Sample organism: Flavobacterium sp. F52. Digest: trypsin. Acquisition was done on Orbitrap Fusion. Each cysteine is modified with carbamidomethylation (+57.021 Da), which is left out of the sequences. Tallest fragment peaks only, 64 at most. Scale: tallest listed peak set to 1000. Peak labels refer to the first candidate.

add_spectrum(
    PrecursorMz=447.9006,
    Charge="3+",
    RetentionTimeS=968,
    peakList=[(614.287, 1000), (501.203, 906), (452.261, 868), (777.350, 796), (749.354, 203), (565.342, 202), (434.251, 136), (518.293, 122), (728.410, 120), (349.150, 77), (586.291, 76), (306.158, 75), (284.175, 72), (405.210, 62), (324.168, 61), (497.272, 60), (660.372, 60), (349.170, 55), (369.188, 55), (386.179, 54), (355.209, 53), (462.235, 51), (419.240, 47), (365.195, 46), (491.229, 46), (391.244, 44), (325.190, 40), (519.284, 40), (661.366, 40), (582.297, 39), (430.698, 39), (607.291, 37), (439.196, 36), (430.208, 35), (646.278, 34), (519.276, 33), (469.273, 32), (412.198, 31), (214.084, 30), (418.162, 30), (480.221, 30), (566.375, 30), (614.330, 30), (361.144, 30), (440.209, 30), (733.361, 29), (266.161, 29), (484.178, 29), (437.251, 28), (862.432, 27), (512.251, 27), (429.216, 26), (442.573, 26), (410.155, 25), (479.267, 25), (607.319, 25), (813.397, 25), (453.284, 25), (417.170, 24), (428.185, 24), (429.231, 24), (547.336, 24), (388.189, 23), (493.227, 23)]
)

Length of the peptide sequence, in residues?
Residues: 11.

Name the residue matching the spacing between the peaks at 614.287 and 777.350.
The observed gap, 163.063, agrees with the residue mass of tyrosine (Y), 163.063.

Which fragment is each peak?
614.287 (b5) | 501.203 (b4) | 452.261 (y4) | 777.350 (b6) | 749.354 (a6) | 565.342 (y5) | 434.251 (y4-H2O) | 728.410 (y6) | 586.291 (a5) | 306.158 (PAH internal) | 284.175 (y2) | 386.179 (b3) | 355.209 (y3) | 419.240 (IPAH internal) | 266.161 (y2-H2O) | 484.178 (b4-NH3)

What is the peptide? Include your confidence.
RNDDIYIPAHK 99%

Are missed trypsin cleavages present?
1 left uncut: after R1.

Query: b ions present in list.
b3, b4, b5 and b6.

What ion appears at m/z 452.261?
The peak at m/z 452.261 belongs to y4, i.e. the last 4 residues (PAHK), charge 1+.